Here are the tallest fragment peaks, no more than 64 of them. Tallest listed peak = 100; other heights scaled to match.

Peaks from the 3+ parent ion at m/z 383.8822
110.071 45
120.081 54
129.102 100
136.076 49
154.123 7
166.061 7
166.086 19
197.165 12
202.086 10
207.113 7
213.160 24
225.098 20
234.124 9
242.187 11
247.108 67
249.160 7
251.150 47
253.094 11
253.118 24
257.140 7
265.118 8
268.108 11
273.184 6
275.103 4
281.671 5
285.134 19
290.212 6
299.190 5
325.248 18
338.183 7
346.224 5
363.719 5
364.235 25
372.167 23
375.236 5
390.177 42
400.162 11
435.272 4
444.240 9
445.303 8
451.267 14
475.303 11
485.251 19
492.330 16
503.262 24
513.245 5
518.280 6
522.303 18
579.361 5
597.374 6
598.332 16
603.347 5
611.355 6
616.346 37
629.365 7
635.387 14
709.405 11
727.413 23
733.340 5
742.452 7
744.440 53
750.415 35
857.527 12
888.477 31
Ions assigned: immonium H at 110.071, immonium F at 120.081, immonium Y at 136.076, y1 at 166.086, int(HS) at 225.098, int(LK) at 242.187, int(LH) at 251.150, y2 at 253.118, a2 at 265.118, b2-18 at 275.103, int(LHS) at 338.183, y6-18^2 at 363.719, int(LLH) at 364.235, y3-18 at 372.167, y3 at 390.177, int(LLHS) at 451.267, y4-18 at 485.251, int(KLLH) at 492.330, y4 at 503.262, y5-18 at 598.332, y5 at 616.346, b5-18 at 629.365, y6-17 at 727.413, b6-18 at 742.452, y6 at 744.440, y7 at 857.527
Proposed sequence: EYLKLLHSF
Match probability: 0.99
PTMs: none; Elemental formula: C56H84N12O14; Monoisotopic mass: 1148.6230 Da; Error: +1.5 ppm; Matched intensity: 53%; Cleavages seen: 7 of 8; Protein: Sterol regulatory element-binding protein 2 (SREBF2, Q12772); Protein positions: 839-847; Measured neutral mass: 1148.625 Da

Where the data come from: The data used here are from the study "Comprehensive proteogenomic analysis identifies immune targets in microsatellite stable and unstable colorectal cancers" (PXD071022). The sample was taken from Homo sapiens. The sample: material: primary tumor tissue (colon); clinical group: colorectal adenocarcinoma; extract: HLA class I peptides (W6/32 immunoprecipitation). No enzymatic digestion preceded the measurement of these peptides. Spectra from Orbitrap Ascend.